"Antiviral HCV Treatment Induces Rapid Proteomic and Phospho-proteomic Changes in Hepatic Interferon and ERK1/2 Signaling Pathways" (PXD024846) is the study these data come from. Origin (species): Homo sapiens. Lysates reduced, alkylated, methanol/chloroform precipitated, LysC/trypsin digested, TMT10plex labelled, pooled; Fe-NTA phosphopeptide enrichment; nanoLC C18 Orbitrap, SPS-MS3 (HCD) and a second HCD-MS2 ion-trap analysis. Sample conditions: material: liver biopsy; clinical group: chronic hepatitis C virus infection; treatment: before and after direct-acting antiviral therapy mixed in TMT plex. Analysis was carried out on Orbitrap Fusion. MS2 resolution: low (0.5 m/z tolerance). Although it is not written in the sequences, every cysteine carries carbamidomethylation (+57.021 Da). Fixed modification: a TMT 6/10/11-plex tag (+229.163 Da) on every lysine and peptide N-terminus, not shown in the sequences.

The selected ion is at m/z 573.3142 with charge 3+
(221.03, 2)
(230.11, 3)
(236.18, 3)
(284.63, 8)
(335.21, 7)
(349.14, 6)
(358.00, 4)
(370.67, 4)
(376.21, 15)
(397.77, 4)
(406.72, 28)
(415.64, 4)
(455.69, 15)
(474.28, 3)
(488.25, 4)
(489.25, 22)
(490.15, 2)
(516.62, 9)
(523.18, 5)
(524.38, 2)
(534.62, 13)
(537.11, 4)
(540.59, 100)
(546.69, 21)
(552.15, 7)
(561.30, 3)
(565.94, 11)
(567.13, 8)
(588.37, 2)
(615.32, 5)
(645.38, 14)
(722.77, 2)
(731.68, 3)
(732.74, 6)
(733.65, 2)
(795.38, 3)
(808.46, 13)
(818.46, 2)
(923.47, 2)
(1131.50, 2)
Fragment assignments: y(1) +K = 376.21; y(2) +L = 489.25; y(3) +V = 588.37; y(4) +G = 645.38; y(5) +Y = 808.46; y(6) +D = 923.47; b(4) = 795.38; b(5) 2+ +D = 455.69; b(6) 2+ +Y = 537.11; b(7) 2+ +G = 565.94; b(8) 2+ +V = 615.32; y(8)-H3PO4 2+ = 561.30; b(3)-H3PO4 2+ = 284.63; b(4)-H3PO4 2+ = 349.14; b(5)-H3PO4 2+ = 406.72; b(6)-H3PO4 2+ = 488.25; b(7)-H3PO4 2+ = 516.62; b(8)-H3PO4 = 1131.50; precursor-H3PO4 3+ = 540.59; y(2) M+1 = 490.15
Top hit: RLS(+79.97)EDYGVLK (0.99)
Formula: C68[13C]8H127N16[15N]2O24P | Calculated mass: 1716.9217 Da | Error: -0.6 ppm | Intensity explained: 73% | Backbone bonds with an ion: 6 of 9 | Organism: Homo sapiens